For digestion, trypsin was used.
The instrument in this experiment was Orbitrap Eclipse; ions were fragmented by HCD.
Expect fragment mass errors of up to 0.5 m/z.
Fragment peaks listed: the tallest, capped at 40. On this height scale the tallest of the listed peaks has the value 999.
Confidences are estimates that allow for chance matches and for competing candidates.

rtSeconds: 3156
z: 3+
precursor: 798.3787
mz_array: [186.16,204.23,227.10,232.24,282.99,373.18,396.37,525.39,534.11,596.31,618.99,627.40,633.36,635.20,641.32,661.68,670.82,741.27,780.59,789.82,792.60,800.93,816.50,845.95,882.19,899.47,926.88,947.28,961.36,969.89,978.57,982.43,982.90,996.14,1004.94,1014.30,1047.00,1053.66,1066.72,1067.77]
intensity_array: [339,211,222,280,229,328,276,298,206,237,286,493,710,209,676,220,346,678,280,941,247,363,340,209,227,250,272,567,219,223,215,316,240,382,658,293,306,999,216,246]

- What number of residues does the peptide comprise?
  Residue count: 23.

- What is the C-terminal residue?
  Lysine, K.

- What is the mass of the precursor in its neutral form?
  In daltons, 2392.114, from (m/z − 1.00728) × 3.

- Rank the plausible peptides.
  * GKDEAMAIGGHWSPSLDGPNPEK (0.99)

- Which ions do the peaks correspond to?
  y3 (373.18), y6 (641.32), y10 (1053.66), y15++ (789.82), y16++ (845.95), y18++ (947.28), y19++ (982.43), y20++ (1047.00), b2 (186.16), b8 (816.50), b11 (1067.77), b11++ (534.11), b12++ (627.40), b13++ (670.82), y15-H2O++ (780.59), b11-H2O++ (525.39), p-H2O+++ (792.60)

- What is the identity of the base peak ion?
  The ion y10 accounts for m/z 1053.66: the last 10 residues (PSLDGPNPEK), charge 1+.

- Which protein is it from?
  Cell division cycle and apoptosis regulator protein 1 (Ccar1, Q8CH18), residues 490 to 512.

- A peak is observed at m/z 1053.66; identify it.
  That's y10 at m/z 1053.66, in other words the last 10 residues (PSLDGPNPEK), charge 1+.